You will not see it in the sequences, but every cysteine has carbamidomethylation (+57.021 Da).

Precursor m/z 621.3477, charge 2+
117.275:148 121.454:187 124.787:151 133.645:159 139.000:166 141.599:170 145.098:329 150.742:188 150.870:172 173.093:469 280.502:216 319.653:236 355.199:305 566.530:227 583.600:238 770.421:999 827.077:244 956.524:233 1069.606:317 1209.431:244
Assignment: TALSVPHFLEK
Probability correct: 90%
Not ruled out: none close
Chemical formula: C58H92N14O16; Error: -0.6 ppm; Intensity explained: 49%; Protein match: Karyopherin beta, putative (PBANKA_1238800, A0A509ANR0); Species: Plasmodium berghei; Measured neutral mass: 1240.681 Da
Fragment assignments: {"a2": 145.10, "b2": 173.09, "b4-H2O": 355.20, "y6": 770.42, "y8": 956.52, "y9": 1069.61}

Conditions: Biological source: Plasmodium berghei ANKA. The study examines how the cGMP-dependent protein kinase PKG controls calcium signals in malaria parasites through its partner protein ICM1. Phosphoproteomic analysis in Plasmodium berghei gametocytes maps a densely phosphorylated ICM1 region whose phosphorylation depends on PKG activity. The sample: strain: ANKA. The proteins were cleaved with trypsin. The mass spectrometer used for acquisition was Orbitrap Fusion Lumos.